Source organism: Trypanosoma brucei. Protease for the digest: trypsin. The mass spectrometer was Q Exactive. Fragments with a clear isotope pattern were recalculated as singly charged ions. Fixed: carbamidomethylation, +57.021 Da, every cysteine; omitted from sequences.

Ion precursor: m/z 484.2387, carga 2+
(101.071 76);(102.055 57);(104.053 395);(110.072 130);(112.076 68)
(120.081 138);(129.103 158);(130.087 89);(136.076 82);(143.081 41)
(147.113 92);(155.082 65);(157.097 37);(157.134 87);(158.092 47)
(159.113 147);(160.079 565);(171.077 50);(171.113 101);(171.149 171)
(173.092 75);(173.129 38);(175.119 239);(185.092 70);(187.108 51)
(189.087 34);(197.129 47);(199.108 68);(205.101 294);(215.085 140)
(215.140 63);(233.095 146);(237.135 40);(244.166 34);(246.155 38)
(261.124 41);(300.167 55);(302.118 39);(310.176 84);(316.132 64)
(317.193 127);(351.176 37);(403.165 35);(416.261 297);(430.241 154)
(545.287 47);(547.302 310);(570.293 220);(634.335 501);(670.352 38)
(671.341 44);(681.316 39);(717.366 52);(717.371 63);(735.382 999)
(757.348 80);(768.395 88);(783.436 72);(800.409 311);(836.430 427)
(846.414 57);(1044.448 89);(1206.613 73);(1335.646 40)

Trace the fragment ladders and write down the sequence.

The 2+ precursor at m/z 484.2387 corresponds to a neutral mass of 966.463 Da.

y series (read from the C-terminus; start 19.018, water plus a proton):
y1 175.119: +156.101 = R
y2 246.155: +71.036 = A
y3 317.193: +71.038 = A
y4 416.261: +99.068 = V
y5 547.302: +131.041 = M
y6 634.335: +87.033 = S
y7 735.382: +101.047 = T
y8 836.430: +101.048 = T
Gap between the last y ion and the whole peptide (MH+): 131.04 = M

Match: MTTSMVAAR, calculated mass 966.463 Da.

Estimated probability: 0.99
Assigned peaks:
104.053: immonium M
143.081: int. AA
158.092: y1-NH3
171.077: int. TS-H2O
171.113: int. VA
175.119: y1
189.087: int. TS
205.101: a2
215.085: b2-H2O
233.095: b2
246.155: y2
300.167: y3-NH3
316.132: b3-H2O
317.193: y3
403.165: b4-H2O
416.261: y4
547.302: y5
634.335: y6
717.371: y7-H2O
735.382: y7
836.430: y8